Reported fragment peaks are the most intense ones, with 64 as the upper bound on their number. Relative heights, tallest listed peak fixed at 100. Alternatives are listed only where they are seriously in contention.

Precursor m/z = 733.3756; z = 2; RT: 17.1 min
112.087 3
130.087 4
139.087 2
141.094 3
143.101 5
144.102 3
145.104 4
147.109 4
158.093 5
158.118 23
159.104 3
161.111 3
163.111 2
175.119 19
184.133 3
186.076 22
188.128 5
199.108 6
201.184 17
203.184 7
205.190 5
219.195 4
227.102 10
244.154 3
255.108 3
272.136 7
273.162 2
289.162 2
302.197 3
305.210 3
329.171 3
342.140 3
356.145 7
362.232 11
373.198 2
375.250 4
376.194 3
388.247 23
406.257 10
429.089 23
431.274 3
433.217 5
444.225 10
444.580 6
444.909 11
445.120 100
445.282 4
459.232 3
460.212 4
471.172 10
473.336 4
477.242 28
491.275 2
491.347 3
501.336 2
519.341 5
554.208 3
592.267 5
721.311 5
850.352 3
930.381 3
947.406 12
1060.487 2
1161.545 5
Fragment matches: 175.119 is y1 | 289.162 is y2 | 376.194 is y3 | 477.242 is y4 | 592.267 is y5 | 721.311 is y6 | 850.352 is y7 | 947.406 is y8 | 1060.487 is y9 | 406.257 is b1 | 519.341 is b2 | 158.093 is y1-17 | 272.136 is y2-17 | 459.232 is y4-18 | 460.212 is y4-17 | 930.381 is y8-17 | 501.336 is b2-18 | 491.347 is a2 | 356.145 is internal PEE | 471.172 is internal PEED | 112.087 is imm R-17 | 305.210 is cleaved tag
Putative peptide: (+304.21)-TLPEEDTSNR
Confidence in the match: high
Mods: an iTRAQ 8-plex tag on the N-terminus | Molecular formula: C53[13C]7H100N17[15N]O24 | Matched intensity: 28% | Source protein: F-box only protein 6 (Fbxo6, Q923V4) | Position in protein: 261-270

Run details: Sampled organism(s): Rattus rattus. The sample: material: INS-1E insulinoma cells; strain: INS-1E. The enzyme used for digestion was trypsin. Acquisition details: instrument LTQ Orbitrap Velos, fragmentation HCD.